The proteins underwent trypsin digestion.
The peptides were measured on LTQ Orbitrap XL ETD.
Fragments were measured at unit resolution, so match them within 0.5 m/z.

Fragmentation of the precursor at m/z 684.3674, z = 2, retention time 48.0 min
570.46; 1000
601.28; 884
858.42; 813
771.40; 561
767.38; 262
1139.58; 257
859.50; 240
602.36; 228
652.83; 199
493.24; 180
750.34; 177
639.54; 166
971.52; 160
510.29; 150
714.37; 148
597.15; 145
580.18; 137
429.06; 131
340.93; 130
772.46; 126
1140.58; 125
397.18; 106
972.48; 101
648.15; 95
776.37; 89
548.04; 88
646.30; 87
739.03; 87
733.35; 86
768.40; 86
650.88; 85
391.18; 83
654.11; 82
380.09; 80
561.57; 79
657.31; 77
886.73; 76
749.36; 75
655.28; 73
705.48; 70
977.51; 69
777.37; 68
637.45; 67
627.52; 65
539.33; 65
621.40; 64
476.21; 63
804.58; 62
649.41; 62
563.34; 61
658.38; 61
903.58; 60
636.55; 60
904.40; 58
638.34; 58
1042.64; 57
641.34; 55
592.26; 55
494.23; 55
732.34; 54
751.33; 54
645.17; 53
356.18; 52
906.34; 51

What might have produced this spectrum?
NNPALSGLPISER, confident

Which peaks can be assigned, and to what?
b_4-NH3 380.09
y_3 391.18
b_4 397.18
b_5-NH3 493.24
b_5-NH3 13C 494.23
b_5 510.29
y_11 2+ 570.46
b_6-NH3 580.18
b_6 597.15
y_5 601.28
y_5 13C 602.36
y_6 714.37
b_8-H2O 749.36
b_8-NH3 750.34
b_8-NH3 13C 751.33
b_8 767.38
b_8 13C 768.40
y_7 771.40
y_7 13C 772.46
y_8 858.42
y_8 13C 859.50
y_9 971.52
y_9 13C 972.48
b_10 977.51
y_10 1042.64
y_11 1139.58
y_11 13C 1140.58

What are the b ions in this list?
b4, b5, b6, b8 and b10.